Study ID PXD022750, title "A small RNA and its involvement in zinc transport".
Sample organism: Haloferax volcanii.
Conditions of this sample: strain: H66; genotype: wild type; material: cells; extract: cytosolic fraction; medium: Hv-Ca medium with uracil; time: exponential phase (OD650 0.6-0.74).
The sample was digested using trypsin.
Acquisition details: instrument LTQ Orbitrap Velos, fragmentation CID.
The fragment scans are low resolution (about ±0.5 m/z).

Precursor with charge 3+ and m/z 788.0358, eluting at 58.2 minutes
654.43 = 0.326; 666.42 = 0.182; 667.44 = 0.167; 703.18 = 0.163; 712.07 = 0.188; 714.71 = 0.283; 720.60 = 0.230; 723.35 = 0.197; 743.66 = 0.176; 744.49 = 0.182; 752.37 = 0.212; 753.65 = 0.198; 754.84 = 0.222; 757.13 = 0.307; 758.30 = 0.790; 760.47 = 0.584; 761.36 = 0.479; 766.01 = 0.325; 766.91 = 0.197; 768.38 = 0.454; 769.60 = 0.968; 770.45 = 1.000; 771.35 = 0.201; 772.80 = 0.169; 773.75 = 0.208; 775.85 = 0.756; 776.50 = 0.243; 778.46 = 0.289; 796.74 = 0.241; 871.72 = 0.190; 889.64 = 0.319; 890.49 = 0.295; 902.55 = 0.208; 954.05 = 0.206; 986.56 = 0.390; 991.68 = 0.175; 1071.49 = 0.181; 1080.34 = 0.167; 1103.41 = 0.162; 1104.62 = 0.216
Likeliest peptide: TTITNM[+15.9949]GTELGATSSLFETDEK [60%]
Assigned peaks:
b13 2+	654.43
y6	768.38
b17 2+	871.72
b19 2+	986.56